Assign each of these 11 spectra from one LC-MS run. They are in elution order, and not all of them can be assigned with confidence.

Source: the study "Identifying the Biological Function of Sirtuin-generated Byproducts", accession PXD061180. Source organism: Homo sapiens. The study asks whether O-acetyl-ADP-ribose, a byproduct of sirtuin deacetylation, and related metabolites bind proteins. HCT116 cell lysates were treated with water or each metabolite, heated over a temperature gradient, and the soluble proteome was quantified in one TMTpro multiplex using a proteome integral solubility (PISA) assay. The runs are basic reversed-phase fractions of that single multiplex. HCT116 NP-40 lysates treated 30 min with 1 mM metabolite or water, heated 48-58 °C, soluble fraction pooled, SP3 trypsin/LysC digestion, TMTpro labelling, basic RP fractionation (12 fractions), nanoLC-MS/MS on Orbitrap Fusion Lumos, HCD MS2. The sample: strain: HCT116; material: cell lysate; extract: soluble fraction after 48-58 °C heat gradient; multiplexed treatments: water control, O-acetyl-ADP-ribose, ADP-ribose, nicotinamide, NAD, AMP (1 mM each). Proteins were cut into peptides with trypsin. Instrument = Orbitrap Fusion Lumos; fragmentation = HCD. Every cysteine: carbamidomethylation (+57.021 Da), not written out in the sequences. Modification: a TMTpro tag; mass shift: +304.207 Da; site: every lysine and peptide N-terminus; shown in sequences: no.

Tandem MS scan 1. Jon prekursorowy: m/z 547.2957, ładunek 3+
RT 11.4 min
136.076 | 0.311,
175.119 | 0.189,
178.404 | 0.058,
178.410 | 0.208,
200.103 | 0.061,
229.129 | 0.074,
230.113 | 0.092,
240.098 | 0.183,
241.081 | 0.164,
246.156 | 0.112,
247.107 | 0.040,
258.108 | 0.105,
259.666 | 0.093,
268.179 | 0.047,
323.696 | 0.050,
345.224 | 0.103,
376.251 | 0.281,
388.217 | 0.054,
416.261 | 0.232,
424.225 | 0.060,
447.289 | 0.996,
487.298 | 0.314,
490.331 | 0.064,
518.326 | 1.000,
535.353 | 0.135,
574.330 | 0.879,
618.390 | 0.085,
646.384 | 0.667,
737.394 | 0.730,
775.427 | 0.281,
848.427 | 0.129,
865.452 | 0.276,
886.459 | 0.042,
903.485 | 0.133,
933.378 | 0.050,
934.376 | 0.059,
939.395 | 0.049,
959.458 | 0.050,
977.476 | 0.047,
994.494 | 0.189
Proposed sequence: AAAQEQYSAAVAR
Match probability: 99%
Error: +0.2 ppm
Order taken from the database: none
Annotated peaks: 175.12 (y1) | 246.16 (y2) | 345.22 (y3) | 416.26 (y4) | 487.30 (y5) | 574.33 (y6) | 737.39 (y7) | 865.45 (y8) | 994.49 (y9) | 376.25 (b1) | 447.29 (b2) | 518.33 (b3) | 646.38 (b4) | 775.43 (b5) | 903.49 (b6) | 229.13 (y2-NH3) | 848.43 (y8-NH3) | 424.23 (y8-H2O^2) | 977.48 (y9-NH3) | 886.46 (b6-NH3) | 490.33 (a3) | 618.39 (a4) | 200.10 (internal AQ) | 230.11 (internal SAA) | 240.10 (internal QE-H2O) | 258.11 (internal QE) | 136.08 (imm(Y))

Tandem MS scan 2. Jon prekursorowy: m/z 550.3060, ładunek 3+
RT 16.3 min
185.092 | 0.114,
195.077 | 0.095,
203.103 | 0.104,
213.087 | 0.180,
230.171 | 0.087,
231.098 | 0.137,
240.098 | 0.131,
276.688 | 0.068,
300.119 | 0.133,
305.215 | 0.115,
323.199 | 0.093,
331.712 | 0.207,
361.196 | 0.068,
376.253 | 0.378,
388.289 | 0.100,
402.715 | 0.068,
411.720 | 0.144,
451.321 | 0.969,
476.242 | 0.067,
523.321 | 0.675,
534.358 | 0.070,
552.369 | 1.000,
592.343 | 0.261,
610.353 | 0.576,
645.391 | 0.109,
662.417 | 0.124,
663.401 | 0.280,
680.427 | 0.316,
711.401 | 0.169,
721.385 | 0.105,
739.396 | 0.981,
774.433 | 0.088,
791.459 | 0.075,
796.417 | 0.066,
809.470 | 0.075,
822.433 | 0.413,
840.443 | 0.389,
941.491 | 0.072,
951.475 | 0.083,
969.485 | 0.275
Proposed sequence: AFSETEQTK
Match probability: 99%
Error: -0.2 ppm
Order taken from the database: none
Annotated peaks: 451.32 (y1) | 552.37 (y2) | 276.69 (y2^2) | 680.43 (y3) | 809.47 (y4) | 376.25 (b1) | 523.32 (b2) | 610.35 (b3) | 739.40 (b4) | 840.44 (b5) | 969.49 (b6) | 534.36 (y2-H2O) | 662.42 (y3-H2O) | 663.40 (y3-NH3) | 331.71 (y3-H2O^2) | 791.46 (y4-H2O) | 592.34 (b3-H2O) | 721.39 (b4-H2O) | 822.43 (b5-H2O) | 951.48 (b6-H2O) | 711.40 (a4) | 941.49 (a6) | 203.10 (internal ET-CO) | 213.09 (internal ET-H2O) | 231.10 (internal ET) | 305.22 (tag ion)

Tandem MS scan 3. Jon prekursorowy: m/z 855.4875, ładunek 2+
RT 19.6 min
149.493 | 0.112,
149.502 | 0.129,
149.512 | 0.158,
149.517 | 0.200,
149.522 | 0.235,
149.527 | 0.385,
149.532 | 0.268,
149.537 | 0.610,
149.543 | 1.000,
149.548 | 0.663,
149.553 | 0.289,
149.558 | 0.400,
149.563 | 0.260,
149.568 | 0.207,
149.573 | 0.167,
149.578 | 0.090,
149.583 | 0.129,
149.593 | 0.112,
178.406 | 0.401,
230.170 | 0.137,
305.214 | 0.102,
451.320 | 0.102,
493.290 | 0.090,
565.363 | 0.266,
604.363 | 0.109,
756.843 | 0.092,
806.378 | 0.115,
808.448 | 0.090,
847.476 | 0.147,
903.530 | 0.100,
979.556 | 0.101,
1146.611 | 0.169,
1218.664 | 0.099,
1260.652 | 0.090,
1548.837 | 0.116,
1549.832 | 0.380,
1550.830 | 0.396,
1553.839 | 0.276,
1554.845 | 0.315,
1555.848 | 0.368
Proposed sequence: GLEQGIQDNK
Match probability: 90%
Error: -0.0 ppm
Order taken from the database: G1-E3, Q4-I6, Q7-D8
Annotated peaks: 451.32 (y1) | 565.36 (y2) | 808.45 (y4) | 604.36 (b3) | 903.53 (y5-H2O) | 305.21 (tag ion)

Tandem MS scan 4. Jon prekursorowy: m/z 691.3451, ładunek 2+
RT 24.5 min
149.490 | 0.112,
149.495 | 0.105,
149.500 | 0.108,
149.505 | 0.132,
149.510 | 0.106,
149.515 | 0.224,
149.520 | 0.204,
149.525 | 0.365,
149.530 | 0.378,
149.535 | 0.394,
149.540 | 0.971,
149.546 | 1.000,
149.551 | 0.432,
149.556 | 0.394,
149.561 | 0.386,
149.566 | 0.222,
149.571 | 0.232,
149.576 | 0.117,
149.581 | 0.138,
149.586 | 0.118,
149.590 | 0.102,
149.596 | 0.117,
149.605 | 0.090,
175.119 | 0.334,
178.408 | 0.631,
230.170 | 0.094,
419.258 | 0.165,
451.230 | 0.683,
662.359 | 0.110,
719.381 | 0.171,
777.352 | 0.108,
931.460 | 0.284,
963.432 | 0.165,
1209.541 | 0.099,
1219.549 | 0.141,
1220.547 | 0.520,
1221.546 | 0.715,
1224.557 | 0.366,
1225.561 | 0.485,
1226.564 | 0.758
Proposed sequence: NWGGPDFER
Match probability: 99%
Error: +0.7 ppm
Order taken from the database: P5-D6, F7-E8
Annotated peaks: 175.12 (y1) | 451.23 (y3) | 777.35 (y7) | 963.43 (y8) | 419.26 (b1) | 662.36 (b3) | 719.38 (b4) | 931.46 (b6)

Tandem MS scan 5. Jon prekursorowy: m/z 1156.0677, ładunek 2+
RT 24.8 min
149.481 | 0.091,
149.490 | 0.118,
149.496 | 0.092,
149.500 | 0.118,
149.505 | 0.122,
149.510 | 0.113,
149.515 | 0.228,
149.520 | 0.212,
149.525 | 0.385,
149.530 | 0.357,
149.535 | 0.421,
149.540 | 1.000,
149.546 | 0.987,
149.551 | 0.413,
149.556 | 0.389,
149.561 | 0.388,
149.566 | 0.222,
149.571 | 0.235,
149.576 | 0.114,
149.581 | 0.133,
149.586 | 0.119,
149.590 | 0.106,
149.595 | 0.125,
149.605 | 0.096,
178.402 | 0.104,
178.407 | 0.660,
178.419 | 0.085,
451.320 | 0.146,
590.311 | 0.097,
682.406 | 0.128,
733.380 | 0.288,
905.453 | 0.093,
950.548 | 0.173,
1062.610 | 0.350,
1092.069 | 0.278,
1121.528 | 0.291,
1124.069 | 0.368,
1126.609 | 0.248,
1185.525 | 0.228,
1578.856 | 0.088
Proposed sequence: M(+15.99)SDSLDTDPSM(+15.99)LGSSK
Match probability: 60%
Annotated peaks: 451.32 (y1) | 682.41 (y4) | 1126.61 (y8) | 1185.53 (b8) | 1062.61 (y8-CH4SO) | 590.31 (b3-CH4SO) | 905.45 (b6-CH4SO) | 1121.53 (b8-CH4SO) | 1124.07 (prec-CH4SO^2)

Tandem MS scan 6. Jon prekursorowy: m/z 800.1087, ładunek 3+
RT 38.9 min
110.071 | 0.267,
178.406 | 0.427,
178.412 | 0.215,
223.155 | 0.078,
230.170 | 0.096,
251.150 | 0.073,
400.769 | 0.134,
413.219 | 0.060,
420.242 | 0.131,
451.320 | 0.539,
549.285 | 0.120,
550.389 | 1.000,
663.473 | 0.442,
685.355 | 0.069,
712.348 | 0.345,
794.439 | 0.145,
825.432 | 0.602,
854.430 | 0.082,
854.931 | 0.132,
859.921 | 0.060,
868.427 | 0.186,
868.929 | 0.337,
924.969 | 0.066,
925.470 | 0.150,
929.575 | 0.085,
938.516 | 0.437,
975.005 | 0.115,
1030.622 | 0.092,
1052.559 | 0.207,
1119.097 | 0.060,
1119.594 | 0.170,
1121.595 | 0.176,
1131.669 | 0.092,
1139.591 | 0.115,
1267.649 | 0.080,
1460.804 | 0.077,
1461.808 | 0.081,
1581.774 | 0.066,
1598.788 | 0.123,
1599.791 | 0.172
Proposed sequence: DEYLINSQTTEHIVK
Match probability: 99%
Error: +0.2 ppm
Order taken from the database: none
Annotated peaks: 451.32 (y1) | 550.39 (y2) | 663.47 (y3) | 400.77 (y4^2) | 929.58 (y5) | 1030.62 (y6) | 1131.67 (y7) | 1460.80 (y10) | 420.24 (b1) | 549.29 (b2) | 712.35 (b3) | 825.43 (b4) | 938.52 (b5) | 1052.56 (b6) | 1139.59 (b7) | 1267.65 (b8) | 1598.79 (b11) | 868.43 (b12^2) | 924.97 (b13^2) | 1581.77 (b11-NH3) | 859.92 (b12-NH3^2) | 794.44 (prec-NH3^3) | 223.16 (internal HI-CO) | 251.15 (internal HI) | 110.07 (imm(H)) | 868.93 (b12^2 M+1) | 1461.81 (y10 M+1) | 1599.79 (b11 M+1)

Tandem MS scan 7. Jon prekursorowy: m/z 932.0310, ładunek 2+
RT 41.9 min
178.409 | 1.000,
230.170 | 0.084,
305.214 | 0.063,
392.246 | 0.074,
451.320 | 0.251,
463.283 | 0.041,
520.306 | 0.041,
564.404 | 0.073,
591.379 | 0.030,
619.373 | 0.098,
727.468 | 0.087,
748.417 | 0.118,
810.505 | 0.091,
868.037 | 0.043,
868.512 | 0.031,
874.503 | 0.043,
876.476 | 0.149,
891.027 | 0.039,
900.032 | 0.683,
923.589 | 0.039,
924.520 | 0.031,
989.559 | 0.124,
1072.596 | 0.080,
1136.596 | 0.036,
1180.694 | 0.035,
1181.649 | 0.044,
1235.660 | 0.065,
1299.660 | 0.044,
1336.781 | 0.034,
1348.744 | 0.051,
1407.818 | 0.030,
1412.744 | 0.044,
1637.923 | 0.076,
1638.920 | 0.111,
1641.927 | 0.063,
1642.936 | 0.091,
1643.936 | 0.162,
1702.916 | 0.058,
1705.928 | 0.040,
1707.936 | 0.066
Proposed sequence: SAGVEQLM(+15.99)YIK
Match probability: 99%
Error: +0.3 ppm
Order taken from the database: none
Annotated peaks: 451.32 (y1) | 564.40 (y2) | 727.47 (y3) | 874.50 (y4) | 392.25 (b1) | 463.28 (b2) | 520.31 (b3) | 619.37 (b4) | 748.42 (b5) | 876.48 (b6) | 989.56 (b7) | 1136.60 (b8) | 1299.66 (b9) | 1412.74 (b10) | 810.51 (y4-CH4SO) | 923.59 (y5-CH4SO) | 1180.69 (y7-CH4SO) | 1336.78 (y9-CH4SO) | 1407.82 (y10-CH4SO) | 1072.60 (b8-CH4SO) | 1235.66 (b9-CH4SO) | 1348.74 (b10-CH4SO) | 591.38 (a4) | 900.03 (prec-CH4SO^2) | 305.21 (tag ion)

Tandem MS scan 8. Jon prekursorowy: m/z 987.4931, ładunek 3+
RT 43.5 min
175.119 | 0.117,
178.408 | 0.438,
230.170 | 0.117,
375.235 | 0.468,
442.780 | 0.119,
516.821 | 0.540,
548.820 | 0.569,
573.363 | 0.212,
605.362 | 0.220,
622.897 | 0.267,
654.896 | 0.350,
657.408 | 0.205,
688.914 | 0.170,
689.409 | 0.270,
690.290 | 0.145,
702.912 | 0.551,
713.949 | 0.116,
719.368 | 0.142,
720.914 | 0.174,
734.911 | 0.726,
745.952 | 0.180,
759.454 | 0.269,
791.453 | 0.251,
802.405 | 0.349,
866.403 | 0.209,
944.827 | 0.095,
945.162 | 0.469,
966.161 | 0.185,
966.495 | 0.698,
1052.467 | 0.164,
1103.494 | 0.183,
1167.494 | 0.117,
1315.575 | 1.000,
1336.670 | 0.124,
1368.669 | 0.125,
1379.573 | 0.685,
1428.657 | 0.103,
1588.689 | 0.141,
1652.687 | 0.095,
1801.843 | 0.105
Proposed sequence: M(+15.99)KPDIVCIPDDADM(+15.99)GTADSLR
Match probability: 99%
Error: -0.4 ppm
Order taken from the database: M1-K2, P3-D4, P9-D10, A12-D13, G15-D18, S19-L20
Annotated peaks: 175.12 (y1) | 375.24 (y3) | 719.37 (y7) | 866.40 (y8) | 1052.47 (y10) | 1167.49 (y11) | 1379.57 (y13) | 690.29 (y13^2) | 1652.69 (y15) | 442.78 (b2^2) | 548.82 (b4^2) | 605.36 (b5^2) | 654.90 (b6^2) | 734.91 (b7^2) | 791.45 (b8^2) | 802.41 (y8-CH4SO) | 1103.49 (y11-CH4SO) | 1315.58 (y13-CH4SO) | 1428.66 (y14-CH4SO) | 1588.69 (y15-CH4SO) | 966.16 (prec-CH4SO^3)

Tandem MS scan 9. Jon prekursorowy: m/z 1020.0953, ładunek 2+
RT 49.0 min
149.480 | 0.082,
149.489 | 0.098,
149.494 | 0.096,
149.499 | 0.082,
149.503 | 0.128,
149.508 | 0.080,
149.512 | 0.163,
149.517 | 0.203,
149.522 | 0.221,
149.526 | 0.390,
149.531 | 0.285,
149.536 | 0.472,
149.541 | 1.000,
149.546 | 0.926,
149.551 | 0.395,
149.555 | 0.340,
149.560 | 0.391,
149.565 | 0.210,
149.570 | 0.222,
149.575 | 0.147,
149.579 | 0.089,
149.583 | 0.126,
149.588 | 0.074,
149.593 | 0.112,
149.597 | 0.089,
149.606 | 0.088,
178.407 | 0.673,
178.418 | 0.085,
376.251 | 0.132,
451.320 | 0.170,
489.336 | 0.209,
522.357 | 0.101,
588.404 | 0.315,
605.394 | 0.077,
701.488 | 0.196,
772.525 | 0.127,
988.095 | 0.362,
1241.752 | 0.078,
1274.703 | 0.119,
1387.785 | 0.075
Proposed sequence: ALVIAQNNIEM(+15.99)AK
Match probability: 90%
Error: +0.9 ppm
Order taken from the database: Q6-I9, E10-M11
Annotated peaks: 451.32 (y1) | 522.36 (y2) | 376.25 (b1) | 489.34 (b2) | 588.40 (b3) | 701.49 (b4) | 772.53 (b5) | 1241.75 (b9) | 605.39 (y3-CH4SO) | 1274.70 (y9-CH4SO) | 1387.79 (y10-CH4SO) | 988.10 (prec-CH4SO^2)

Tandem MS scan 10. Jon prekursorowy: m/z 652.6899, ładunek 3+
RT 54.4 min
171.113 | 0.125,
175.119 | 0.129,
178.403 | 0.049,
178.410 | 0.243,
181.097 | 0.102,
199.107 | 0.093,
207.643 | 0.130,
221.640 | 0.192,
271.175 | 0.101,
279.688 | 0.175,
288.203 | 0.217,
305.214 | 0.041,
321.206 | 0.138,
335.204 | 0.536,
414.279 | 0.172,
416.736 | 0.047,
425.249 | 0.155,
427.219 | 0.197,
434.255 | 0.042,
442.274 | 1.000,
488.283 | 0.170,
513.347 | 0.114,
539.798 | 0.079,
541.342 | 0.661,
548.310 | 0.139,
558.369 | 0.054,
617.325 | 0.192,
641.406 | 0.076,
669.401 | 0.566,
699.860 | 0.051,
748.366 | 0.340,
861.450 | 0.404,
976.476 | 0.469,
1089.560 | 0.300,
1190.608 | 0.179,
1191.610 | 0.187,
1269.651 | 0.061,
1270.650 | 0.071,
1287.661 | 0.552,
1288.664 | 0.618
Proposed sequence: HVQPTLDLMEAELR
Match probability: 99%
Error: +0.4 ppm
Order taken from the database: A11-E12
Annotated peaks: 175.12 (y1) | 288.20 (y2) | 488.28 (y4) | 617.33 (y5) | 748.37 (y6) | 861.45 (y7) | 976.48 (y8) | 1089.56 (y9) | 1190.61 (y10) | 1287.66 (y11) | 442.27 (b1) | 221.64 (b1^2) | 541.34 (b2) | 271.18 (b2^2) | 669.40 (b3) | 335.20 (b3^2) | 434.26 (b5^2) | 548.31 (b7^2) | 1269.65 (y11-H2O) | 425.25 (b5-H2O^2) | 539.80 (b7-NH3^2) | 414.28 (a1) | 513.35 (a2) | 641.41 (a3) | 171.11 (internal PT-CO) | 181.10 (internal PT-H2O) | 199.11 (internal PT) | 427.22 (internal PTLD) | 305.21 (tag ion) | 1191.61 (y10 M+1) | 1270.65 (y11-H2O M+1) | 1288.66 (y11 M+1)

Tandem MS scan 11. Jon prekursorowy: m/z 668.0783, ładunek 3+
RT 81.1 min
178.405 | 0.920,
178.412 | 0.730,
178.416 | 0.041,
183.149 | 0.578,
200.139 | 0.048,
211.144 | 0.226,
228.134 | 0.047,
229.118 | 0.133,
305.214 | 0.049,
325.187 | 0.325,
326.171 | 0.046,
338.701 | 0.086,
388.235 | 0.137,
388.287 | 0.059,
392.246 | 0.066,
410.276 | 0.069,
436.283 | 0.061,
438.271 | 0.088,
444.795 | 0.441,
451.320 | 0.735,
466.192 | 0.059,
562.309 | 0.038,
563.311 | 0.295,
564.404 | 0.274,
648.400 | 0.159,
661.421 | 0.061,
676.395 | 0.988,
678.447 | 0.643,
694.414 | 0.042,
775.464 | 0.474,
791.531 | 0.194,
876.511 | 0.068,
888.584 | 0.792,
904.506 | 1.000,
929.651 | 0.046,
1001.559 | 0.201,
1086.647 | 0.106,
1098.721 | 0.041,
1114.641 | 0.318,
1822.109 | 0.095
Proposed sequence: SGGGIVEPIPLNIK
Match probability: 99%
Error: +0.6 ppm
Order taken from the database: none
Annotated peaks: 451.32 (y1) | 564.40 (y2) | 678.45 (y3) | 791.53 (y4) | 888.58 (y5) | 444.80 (y5^2) | 1098.72 (y7) | 392.25 (b1) | 563.31 (b4) | 676.40 (b5) | 775.46 (b6) | 904.51 (b7) | 1001.56 (b8) | 1114.64 (b9) | 661.42 (y3-NH3) | 436.28 (y5-NH3^2) | 648.40 (a5) | 876.51 (a7) | 1086.65 (a9) | 183.15 (internal PI-CO) | 200.14 (internal LN-CO) | 211.14 (internal PI) | 228.13 (internal LN) | 229.12 (internal VE) | 325.19 (internal PLN) | 326.17 (internal VEP) | 438.27 (internal IPLN) | 305.21 (tag ion)